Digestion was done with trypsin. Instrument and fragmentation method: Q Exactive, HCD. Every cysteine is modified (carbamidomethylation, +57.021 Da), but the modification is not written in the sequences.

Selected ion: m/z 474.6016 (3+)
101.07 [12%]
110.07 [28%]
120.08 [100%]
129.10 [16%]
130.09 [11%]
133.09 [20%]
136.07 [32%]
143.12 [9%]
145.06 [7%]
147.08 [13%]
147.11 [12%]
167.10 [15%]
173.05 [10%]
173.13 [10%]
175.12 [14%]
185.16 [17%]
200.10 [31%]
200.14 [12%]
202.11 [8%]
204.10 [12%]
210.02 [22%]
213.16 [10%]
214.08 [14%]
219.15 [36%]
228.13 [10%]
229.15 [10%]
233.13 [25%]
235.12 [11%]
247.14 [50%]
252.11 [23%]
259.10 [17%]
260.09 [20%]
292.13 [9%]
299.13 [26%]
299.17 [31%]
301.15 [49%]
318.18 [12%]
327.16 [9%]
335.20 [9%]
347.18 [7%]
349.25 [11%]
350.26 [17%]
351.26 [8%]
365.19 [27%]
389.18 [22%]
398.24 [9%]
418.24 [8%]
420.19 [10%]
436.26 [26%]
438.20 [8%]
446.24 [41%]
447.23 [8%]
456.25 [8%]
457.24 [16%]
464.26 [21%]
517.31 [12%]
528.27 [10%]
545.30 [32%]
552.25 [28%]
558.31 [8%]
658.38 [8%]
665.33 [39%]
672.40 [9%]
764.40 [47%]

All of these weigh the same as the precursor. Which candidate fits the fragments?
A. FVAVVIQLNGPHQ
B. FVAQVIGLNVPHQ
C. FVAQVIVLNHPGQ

C fits best. The counts of b and y ions that match are 6 for A, 7 for B and 12 for C.

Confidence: 99%
Ions assigned: 101.07 -> Q immonium | 110.07 -> H immonium | 120.08 -> F immonium | 147.08 -> y1 | 185.16 -> int. VI-CO | 200.10 -> int. AQ | 200.14 -> int. QV-CO | 204.10 -> y2 | 213.16 -> int. VI | 219.15 -> a2 | 228.13 -> int. QV | 235.12 -> int. HP | 247.14 -> b2 | 252.11 -> int. NH | 299.17 -> int. VAQ | 301.15 -> y3 | 318.18 -> b3 | 365.19 -> int. LNH | 398.24 -> int. VAQV | 418.24 -> a4 | 438.20 -> y4 | 446.24 -> b4 | 464.26 -> int. VLNH | 517.31 -> a5 | 528.27 -> b5-NH3 | 545.30 -> b5 | 552.25 -> y5 | 658.38 -> b6 | 665.33 -> y6 | 764.40 -> y7